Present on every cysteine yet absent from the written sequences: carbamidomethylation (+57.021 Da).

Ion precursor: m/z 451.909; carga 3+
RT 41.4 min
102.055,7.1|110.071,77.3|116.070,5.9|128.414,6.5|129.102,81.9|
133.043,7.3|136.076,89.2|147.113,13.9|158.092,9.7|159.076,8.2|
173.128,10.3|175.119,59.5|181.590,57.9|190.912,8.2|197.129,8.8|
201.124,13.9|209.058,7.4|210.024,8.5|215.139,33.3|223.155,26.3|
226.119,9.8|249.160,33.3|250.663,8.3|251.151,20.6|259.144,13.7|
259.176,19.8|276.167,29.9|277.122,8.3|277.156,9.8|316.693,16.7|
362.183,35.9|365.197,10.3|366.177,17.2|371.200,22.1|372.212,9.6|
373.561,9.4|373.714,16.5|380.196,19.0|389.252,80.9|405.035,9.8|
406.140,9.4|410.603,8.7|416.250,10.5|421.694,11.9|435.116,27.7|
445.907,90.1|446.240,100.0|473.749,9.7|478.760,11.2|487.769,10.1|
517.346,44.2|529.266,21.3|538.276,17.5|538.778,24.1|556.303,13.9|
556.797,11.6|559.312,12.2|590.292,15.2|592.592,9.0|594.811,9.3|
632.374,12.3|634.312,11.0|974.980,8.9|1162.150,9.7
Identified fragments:
102.06 a1
110.07 H immonium
158.09 y1-NH3
175.12 y1
215.14 a2
223.16 int(LH-CO)
250.66 y4-NH3(2+)
251.15 int(LH)
259.14 y2-NH3
259.18 y4(2+)
276.17 y2
316.69 y5(2+)
362.18 b3-H2O
365.20 y6-NH3(2+)
366.18 int(HLD)
371.20 y9(3+)
373.71 y6(2+)
380.20 b3
389.25 y3
445.91 parent-H2O(3+)
446.24 parent-NH3(3+)
478.76 y8-H2O(2+)
487.77 y8(2+)
517.35 y4
556.30 y9(2+)
632.37 y5
Ranking:
- ELHLDNN[Deamidated]KLTR (99%)
Molecular formula: C57H96N18O20
Backbone bonds with an ion: 8 of 10
From protein: Decorin (DCN, P07585)
Residues: 273-283
Taxon: Homo sapiens
Neutral mass: 1352.705 Da

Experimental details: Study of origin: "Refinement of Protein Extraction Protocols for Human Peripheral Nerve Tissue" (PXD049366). The sample was sourced from Homo sapiens. Conditions of this sample: material: sural nerve tissue, fresh frozen; extract: RIPA buffer then 8 M urea, Bullet Blender; dose: 600 µg tissue. Digestion enzyme: trypsin. The fragmentation method was HCD, and the measurements were made on Orbitrap Eclipse.